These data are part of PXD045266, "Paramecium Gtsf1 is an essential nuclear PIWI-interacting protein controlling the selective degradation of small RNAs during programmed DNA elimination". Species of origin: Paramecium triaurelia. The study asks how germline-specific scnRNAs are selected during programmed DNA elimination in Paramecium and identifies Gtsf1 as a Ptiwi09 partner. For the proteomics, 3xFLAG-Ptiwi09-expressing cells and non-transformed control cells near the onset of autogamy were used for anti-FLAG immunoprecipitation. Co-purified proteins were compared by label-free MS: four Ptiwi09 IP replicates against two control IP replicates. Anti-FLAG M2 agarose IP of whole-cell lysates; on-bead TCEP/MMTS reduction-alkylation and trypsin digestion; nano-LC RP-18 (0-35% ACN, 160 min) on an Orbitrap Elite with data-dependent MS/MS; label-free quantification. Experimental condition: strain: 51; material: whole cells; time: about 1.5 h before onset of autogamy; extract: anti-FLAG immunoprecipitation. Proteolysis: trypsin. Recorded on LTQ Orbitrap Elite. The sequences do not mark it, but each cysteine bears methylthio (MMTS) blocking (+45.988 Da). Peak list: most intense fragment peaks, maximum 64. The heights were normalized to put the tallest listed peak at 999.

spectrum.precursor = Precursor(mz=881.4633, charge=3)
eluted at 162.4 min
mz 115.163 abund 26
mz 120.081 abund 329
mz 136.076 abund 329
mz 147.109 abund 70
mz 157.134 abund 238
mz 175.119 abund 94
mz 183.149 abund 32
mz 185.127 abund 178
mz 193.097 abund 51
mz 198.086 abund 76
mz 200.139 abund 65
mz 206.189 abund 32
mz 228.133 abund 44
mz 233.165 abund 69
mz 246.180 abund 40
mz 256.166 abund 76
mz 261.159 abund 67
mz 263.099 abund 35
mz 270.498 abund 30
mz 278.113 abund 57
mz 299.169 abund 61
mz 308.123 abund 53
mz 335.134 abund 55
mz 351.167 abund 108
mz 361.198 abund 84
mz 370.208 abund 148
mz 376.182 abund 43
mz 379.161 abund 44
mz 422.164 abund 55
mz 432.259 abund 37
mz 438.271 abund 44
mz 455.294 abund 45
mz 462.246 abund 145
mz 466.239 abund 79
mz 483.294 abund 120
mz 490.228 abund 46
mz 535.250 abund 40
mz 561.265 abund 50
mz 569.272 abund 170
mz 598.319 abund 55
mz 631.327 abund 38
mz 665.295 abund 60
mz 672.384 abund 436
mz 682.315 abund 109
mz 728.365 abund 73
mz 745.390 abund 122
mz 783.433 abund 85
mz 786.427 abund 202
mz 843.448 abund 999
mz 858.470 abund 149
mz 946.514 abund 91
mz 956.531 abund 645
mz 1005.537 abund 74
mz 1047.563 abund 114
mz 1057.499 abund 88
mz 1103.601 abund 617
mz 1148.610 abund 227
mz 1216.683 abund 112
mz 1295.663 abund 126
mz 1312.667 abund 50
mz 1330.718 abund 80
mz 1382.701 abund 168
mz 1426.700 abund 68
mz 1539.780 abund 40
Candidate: AIANIDFIFSGYNLFLGNPITWR
Confidence in the match: very strong
Monoisotopic mass: 2641.3693 Da; Precursor mass error: -0.5 ppm; Bonds covered: 18 of 22; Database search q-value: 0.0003; Source protein: MACPF domain-containing protein (POCTA_138.1.T0090338, A0A8S1SGB3); Position in protein: 48-70; Measured neutral mass: 2641.368 Da
Peak annotations:
- y1, 175.119
- y2, 361.198
- y3, 462.246
- y5, 672.384
- y6, 786.427
- y7, 843.448
- y8, 956.531
- y9, 1103.601
- y10, 1216.683
- y11, 1330.718
- b2, 185.127
- b3, 256.166
- b4, 370.208
- b5, 483.294
- b6, 598.319
- b7, 745.390
- b8, 858.470
- b9, 1005.537
- b12, 1312.667
- b13, 1426.700
- b14, 1539.780
- b7-NH3, 728.365
- a2, 157.134
- a5, 455.294
- internal NI-CO, 200.139
- internal NI, 228.133
- internal FI-CO, 233.165
- internal FI, 261.159
- internal YN, 278.113
- internal IAN, 299.169
- internal SGY, 308.123
- internal GYN, 335.134
- internal SGYN, 422.164
- internal NIDF, 490.228
- imm F, 120.081
- imm Y, 136.076